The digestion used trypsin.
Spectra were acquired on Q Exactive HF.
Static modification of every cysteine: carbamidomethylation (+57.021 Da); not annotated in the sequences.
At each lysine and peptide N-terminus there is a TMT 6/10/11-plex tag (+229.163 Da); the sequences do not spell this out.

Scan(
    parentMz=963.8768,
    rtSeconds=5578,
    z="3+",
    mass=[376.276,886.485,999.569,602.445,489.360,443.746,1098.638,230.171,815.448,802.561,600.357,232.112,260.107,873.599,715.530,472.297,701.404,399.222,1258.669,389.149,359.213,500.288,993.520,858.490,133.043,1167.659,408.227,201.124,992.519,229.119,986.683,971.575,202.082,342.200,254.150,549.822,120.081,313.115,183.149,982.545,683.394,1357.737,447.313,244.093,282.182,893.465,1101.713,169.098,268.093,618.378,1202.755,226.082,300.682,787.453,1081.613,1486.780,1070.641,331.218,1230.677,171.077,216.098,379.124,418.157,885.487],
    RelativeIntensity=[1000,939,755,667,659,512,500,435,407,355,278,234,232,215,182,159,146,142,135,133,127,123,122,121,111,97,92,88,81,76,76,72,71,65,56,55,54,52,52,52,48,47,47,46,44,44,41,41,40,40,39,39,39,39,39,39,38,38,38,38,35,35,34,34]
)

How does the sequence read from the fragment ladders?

At charge 3+, a precursor m/z of 963.8768 gives a neutral mass of 2888.609 Da.

y series, read from the C-terminus, beginning at water plus a proton (19.018):
y1 376.276: +357.258 = K(+229.16)
y2 489.360: +113.084 = L/I
y3 602.445: +113.085 = L/I
y4 715.530: +113.085 = L/I
y5 802.561: +87.031 = S
y6 873.599: +71.038 = A
y7 986.683: +113.084 = L/I
y8 1101.713: +115.030 = D
y9 1202.755: +101.042 = T
Subtract the last y ion from the whole peptide (MH+): 1686.86 = residues left unassigned

Here is the b series, read from the N-terminus and starting from a proton (1.007):
b1 359.213: +358.206 = E with the terminal +229.16
b2 472.297: +113.084 = L/I
b3 600.357: +128.060 = Q
b4 701.404: +101.047 = T
b5 815.448: +114.044 = N
b6 886.485: +71.037 = A
b7 999.569: +113.084 = L/I
b8 1098.638: +99.069 = V
b9 1258.669: +160.031 = C(+57.02)
b10 1357.737: +99.068 = V
b11 1486.780: +129.043 = E

The complement of y 1202.755 lies 201.09 from b 1486.780: a gap consistent with N + S

So far the sequence reads ELQTNALVCVE<gap 201.09>TDLASLLLK, with masses in place of the unread parts. L is written for L/I.

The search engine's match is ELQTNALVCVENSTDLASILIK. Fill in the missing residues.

Gap 201.09 -> NS (201.075)
Calculated mass 2888.593 Da; observed 2888.609 Da.

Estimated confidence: confident
Interpreted peaks:
133.043 → C(cam) immonium
201.124 → int. SI
202.082 → int. NS
216.098 → int. TN
226.082 → int. EN-H2O
229.119 → int. VE
230.171 → intact tag
232.112 → int. VC-CO
244.093 → int. EN
260.107 → int. VC
331.218 → a1
359.213 → b1
376.276 → y1
389.149 → int. CVE
418.157 → int. NSTD
472.297 → b2
489.360 → y2
600.357 → b3
602.445 → y3
683.394 → b4-H2O
701.404 → b4
715.530 → y4
787.453 → a5
802.561 → y5
815.448 → b5
858.490 → a6
873.599 → y6
886.485 → b6
971.575 → a7
982.545 → b7-NH3
986.683 → y7
999.569 → b7
1070.641 → a8
1081.613 → b8-NH3
1098.638 → b8
1101.713 → y8
1202.755 → y9
1230.677 → a9
1258.669 → b9
1357.737 → b10
1486.780 → b11